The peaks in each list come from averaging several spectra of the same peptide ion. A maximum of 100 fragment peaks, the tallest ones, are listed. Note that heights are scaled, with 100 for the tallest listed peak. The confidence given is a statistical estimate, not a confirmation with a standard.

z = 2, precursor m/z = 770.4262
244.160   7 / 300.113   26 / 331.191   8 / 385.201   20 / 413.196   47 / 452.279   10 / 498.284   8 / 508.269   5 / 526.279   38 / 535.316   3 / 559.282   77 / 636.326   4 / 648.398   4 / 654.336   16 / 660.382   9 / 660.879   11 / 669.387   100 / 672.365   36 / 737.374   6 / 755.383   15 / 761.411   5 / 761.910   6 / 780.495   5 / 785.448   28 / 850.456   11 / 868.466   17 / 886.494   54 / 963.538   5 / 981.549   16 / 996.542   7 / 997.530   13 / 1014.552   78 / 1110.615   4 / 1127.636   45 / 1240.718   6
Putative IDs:
  SDPIIQTLLPMSPK 99%
Modifications: none
Calculated monoisotopic mass: 1538.8378 Da
Share of listed intensity explained: 98%
Bond coverage: 10 of 13
Protein: ATP synthase subunit gamma, chloroplastic (P0C1M0)
Species: Zea mays
Explained peaks: 244.160 is y2, 331.191 is y3, 559.282 is y5, 672.365 is y6, 785.448 is y7, 886.494 is y8, 1014.552 is y9, 1127.636 is y10, 1240.718 is y11, 669.387 is y12++, 300.113 is b3, 413.196 is b4, 526.279 is b5, 654.336 is b6, 755.383 is b7, 868.466 is b8, 981.549 is b9, 996.542 is y9-H2O, 997.530 is y9-NH3, 1110.615 is y10-NH3, 660.382 is y12-H2O++, 660.879 is y12-NH3++, 508.269 is b5-H2O, 636.326 is b6-H2O, 737.374 is b7-H2O, 850.456 is b8-H2O, 963.538 is b9-H2O, 385.201 is a4, 498.284 is a5, 761.411 is parent-H2O++, 452.279 is internal PIIQ, 761.910 is parent-H2O++ isotope

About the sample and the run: This one is from Zea mays. Frag. method: CID.